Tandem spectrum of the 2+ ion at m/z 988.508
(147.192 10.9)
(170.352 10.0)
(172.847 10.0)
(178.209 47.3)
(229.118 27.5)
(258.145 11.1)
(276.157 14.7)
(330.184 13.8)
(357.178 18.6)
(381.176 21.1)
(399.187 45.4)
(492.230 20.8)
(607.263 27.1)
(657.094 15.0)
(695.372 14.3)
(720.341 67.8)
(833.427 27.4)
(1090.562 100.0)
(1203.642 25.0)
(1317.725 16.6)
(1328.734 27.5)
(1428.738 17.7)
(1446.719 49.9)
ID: LDSTIENLGTVLLDTDEK
Confidence: 99%
Modified residues: none | Matched intensity: 71% | Bond coverage: 9 of 17 | Protein: WASH complex subunit 2 isoform X1 (LOC113502322, A0A7E5WHK9)
Annotated peaks:
| m/z | ion |
|---|---|
| 276.157 | y2 |
| 492.230 | y4 |
| 607.263 | y5 |
| 720.341 | y6 |
| 833.427 | y7 |
| 1090.562 | y10 |
| 1203.642 | y11 |
| 1446.719 | y13 |
| 229.118 | b2 |
| 258.145 | y2-H2O |
| 1428.738 | y13-H2O |
| 399.187 | b4-H2O |
| 357.178 | internal IEN |

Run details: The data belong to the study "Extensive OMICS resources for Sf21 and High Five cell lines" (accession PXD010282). Species listed for the study: Spodoptera frugiperda and Trichoplusia ni. Recorded for this sample: strain: High Five; material: cells; extract: tryptic peptides, high pH reversed-phase prefractionated; method: MaxQuant Andromeda peak list, HCD FTMS. The sample was digested using trypsin. Note that fragments of known charge are reported as if singly charged.